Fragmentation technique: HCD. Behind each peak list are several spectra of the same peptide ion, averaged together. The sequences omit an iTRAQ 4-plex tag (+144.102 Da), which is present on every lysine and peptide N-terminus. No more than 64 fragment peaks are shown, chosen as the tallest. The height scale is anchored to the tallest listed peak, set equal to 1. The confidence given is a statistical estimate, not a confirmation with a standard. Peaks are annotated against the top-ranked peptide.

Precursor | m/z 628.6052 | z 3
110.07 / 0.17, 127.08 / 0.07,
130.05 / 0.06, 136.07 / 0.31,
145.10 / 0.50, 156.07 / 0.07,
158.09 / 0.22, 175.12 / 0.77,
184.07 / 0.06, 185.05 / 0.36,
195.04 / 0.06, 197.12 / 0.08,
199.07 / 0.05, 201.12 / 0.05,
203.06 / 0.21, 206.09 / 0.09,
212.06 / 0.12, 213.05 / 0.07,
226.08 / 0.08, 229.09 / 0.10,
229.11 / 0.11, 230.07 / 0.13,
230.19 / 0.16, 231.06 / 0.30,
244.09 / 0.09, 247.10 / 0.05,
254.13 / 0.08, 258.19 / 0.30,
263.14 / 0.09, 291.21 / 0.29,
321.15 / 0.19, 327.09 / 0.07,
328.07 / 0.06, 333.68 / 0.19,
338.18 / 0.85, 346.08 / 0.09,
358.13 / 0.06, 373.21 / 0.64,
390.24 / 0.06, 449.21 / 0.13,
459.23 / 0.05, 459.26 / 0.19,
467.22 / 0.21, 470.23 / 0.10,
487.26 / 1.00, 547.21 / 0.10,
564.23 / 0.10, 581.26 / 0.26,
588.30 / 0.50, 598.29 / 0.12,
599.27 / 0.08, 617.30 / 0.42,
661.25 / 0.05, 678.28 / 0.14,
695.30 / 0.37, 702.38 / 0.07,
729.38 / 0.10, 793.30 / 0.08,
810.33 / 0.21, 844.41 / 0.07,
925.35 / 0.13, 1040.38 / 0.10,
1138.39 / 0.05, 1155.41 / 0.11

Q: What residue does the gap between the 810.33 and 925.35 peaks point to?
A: Measured gap 115.02 versus residue mass 115.03: a match to aspartate (D).

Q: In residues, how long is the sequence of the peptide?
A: Number of residues: 14.

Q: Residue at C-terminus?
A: Arginine [R].

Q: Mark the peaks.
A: 136.07 imm. Y, 145.10 intact tag, 158.09 y(1)-NH3, 175.12 y(1), 201.12 int. LD-CO, 203.06 int. DD-CO, 226.08 int. NE-H2O, 229.09 int. NN, 229.11 int. LD, 230.07 int. DN, 230.19 a(1), 231.06 int. DD, 244.09 int. NE, 258.19 b(1), 321.15 y(2)-NH3, 338.18 y(2), 346.08 int. DDD, 358.13 int. NNE, 373.21 b(2), 449.21 y(3)-H2O, 459.26 a(3), 467.22 y(3), 470.23 b(3)-NH3, 487.26 b(3), 564.23 y(4)-NH3, 581.26 y(4), 598.29 b(4)-H2O, 599.27 b(4)-NH3, 678.28 y(5)-NH3, 695.30 y(5), 729.38 b(5), 793.30 y(6)-NH3, 810.33 y(6), 844.41 b(6), 925.35 y(7), 1040.38 y(8), 1138.39 y(9)-NH3, 1155.41 y(9)

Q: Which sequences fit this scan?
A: IDNELDDDDNNEYR
Confidence in the match: 0.99

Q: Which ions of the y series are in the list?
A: y1, y2, y3, y4, y5, y6, y7, y8 and y9.